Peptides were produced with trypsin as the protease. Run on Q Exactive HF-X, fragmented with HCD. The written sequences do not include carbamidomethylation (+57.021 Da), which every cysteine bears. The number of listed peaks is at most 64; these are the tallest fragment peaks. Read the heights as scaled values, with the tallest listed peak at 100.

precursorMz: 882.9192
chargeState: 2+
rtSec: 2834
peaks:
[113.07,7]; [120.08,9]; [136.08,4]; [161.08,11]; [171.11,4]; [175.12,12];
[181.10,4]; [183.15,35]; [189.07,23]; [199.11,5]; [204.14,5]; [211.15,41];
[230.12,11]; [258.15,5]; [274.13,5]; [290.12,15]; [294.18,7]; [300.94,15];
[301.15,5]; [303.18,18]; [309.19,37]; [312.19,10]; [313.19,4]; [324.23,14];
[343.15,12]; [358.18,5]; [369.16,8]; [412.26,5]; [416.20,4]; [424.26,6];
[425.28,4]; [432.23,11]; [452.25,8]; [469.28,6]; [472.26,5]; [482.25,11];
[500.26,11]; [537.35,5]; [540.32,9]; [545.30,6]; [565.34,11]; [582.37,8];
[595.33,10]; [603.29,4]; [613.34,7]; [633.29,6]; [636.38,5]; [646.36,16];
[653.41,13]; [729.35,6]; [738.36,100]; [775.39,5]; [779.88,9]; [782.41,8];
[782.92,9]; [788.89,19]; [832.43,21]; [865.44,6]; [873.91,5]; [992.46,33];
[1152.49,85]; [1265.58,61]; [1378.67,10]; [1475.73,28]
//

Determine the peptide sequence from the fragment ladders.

The precursor, m/z 882.9192 with charge state 2+, has neutral mass 1763.824 Da.

From a start of water plus a proton (19.018), the y ions read from the C-terminal end:
y1 175.12: +156.10 = R
y2 303.18: +128.06 = Q
y3 432.23: +129.05 = E
y4 545.30: +113.07 = L/I
y5 646.36: +101.06 = T
y6 775.39: +129.03 = E
y7 832.43: +57.04 = G
y8 992.46: +160.03 = C(+57.02)
y9 1152.49: +160.03 = C(+57.02)
y10 1265.58: +113.09 = L/I
y11 1378.67: +113.09 = L/I
y12 1475.73: +97.06 = P
Gap between the last y ion and the whole peptide (MH+): 289.10 = an open gap

We read the b series from the N-terminus, starting from a proton (1.007):
b2 189.07: +188.06 = a gap that could be G + M, or S + T
b3 290.12: +101.05 = T
b5 500.26: +210.14 = a gap that could be L/I + P
b6 613.34: +113.08 = L/I

Reading, N- to C-terminus: {188.06}TPLLCCGETLEQR (unresolved stretches are given as masses). I and L are not distinguished.

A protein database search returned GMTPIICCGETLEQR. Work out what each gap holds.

- GM: calculated 188.062, observed 188.06
Peptide mass: 1763.800 Da (calculated).

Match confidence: 99%
Fragment assignments: y12++ (738.36); y9 (1152.49); y10 (1265.58); int PI (211.15); int PI-CO (183.15); y8 (992.46); y12 (1475.73); b2 (189.07); y7 (832.43); y13++ (788.89); y2 (303.18); y5 (646.36); b3 (290.12); int PII (324.23); y1 (175.12); y3 (432.23); a2 (161.08); b5-H2O (482.25); b5 (500.26); y11 (1378.67); b6-H2O (595.33); int TPI (312.19); y13-H2O++ (779.88); b4-H2O (369.16); int TPI-H2O (294.18); b6 (613.34); y10++ (633.29); y12-H2O++ (729.35); y4 (545.30); a5 (472.26); int TP (199.11); y6 (775.39); p-H2O++ (873.91); int IC (274.13); int TP-H2O (181.10); int TPII (425.28); int TP-CO (171.11)